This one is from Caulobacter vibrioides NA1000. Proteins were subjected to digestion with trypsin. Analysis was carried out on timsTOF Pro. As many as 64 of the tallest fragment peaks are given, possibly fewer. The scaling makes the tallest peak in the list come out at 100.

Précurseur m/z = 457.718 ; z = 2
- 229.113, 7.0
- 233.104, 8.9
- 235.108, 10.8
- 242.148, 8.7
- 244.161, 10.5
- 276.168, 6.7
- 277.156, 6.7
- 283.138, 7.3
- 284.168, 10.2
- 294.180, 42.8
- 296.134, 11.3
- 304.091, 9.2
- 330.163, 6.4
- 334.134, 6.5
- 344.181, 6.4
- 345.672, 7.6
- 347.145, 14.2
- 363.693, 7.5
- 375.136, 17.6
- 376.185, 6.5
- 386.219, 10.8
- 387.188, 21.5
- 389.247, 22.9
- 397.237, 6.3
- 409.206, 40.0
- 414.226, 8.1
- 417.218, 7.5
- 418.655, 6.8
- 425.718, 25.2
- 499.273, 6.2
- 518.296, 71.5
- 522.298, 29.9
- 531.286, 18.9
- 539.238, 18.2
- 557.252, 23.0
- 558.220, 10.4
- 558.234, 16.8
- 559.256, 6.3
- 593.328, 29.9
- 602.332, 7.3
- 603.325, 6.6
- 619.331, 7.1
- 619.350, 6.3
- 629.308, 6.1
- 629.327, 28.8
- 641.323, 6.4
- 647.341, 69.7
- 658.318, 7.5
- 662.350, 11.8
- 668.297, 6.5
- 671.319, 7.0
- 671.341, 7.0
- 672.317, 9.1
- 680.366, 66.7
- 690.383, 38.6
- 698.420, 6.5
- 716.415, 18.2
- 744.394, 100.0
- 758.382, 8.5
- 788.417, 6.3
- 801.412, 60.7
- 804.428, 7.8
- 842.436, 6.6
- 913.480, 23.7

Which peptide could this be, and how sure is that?
SM[+15.9949]SAIDFK
Est. probability: 99%

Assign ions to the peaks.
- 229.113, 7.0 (n/a)
- 233.104, 8.9 (n/a)
- 235.108, 10.8 (n/a)
- 242.148, 8.7 (n/a)
- 244.161, 10.5 (n/a)
- 276.168, 6.7 (y2-H2O)
- 277.156, 6.7 (y2-NH3)
- 283.138, 7.3 (n/a)
- 284.168, 10.2 (n/a)
- 294.180, 42.8 (y2)
- 296.134, 11.3 (n/a)
- 304.091, 9.2 (b3-H2O)
- 330.163, 6.4 (n/a)
- 334.134, 6.5 (n/a)
- 344.181, 6.4 (n/a)
- 345.672, 7.6 (n/a)
- 347.145, 14.2 (n/a)
- 363.693, 7.5 (n/a)
- 375.136, 17.6 (b4-H2O)
- 376.185, 6.5 (internal-IDF)
- 386.219, 10.8 (n/a)
- 387.188, 21.5 (internal-SAID)
- 389.247, 22.9 (n/a)
- 397.237, 6.3 (n/a)
- 409.206, 40.0 (y3)
- 414.226, 8.1 (n/a)
- 417.218, 7.5 (n/a)
- 418.655, 6.8 (n/a)
- 425.718, 25.2 (prec-CH4SO 2+)
- 499.273, 6.2 (n/a)
- 518.296, 71.5 (n/a)
- 522.298, 29.9 (y4)
- 531.286, 18.9 (n/a)
- 539.238, 18.2 (n/a)
- 557.252, 23.0 (b6-CH4SO)
- 558.220, 10.4 (n/a)
- 558.234, 16.8 (n/a)
- 559.256, 6.3 (n/a)
- 593.328, 29.9 (y5)
- 602.332, 7.3 (n/a)
- 603.325, 6.6 (n/a)
- 619.331, 7.1 (n/a)
- 619.350, 6.3 (n/a)
- 629.308, 6.1 (n/a)
- 629.327, 28.8 (n/a)
- 641.323, 6.4 (n/a)
- 647.341, 69.7 (n/a)
- 658.318, 7.5 (n/a)
- 662.350, 11.8 (y6-H2O)
- 668.297, 6.5 (n/a)
- 671.319, 7.0 (n/a)
- 671.341, 7.0 (n/a)
- 672.317, 9.1 (n/a)
- 680.366, 66.7 (y6)
- 690.383, 38.6 (n/a)
- 698.420, 6.5 (n/a)
- 716.415, 18.2 (n/a)
- 744.394, 100.0 (n/a)
- 758.382, 8.5 (n/a)
- 788.417, 6.3 (n/a)
- 801.412, 60.7 (n/a)
- 804.428, 7.8 (n/a)
- 842.436, 6.6 (n/a)
- 913.480, 23.7 (n/a)

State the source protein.
Parvulin-like PPIase (CCNA_01971, A0A0H3C975), residues 49 to 56.

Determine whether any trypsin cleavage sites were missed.
Missed cleavages: none.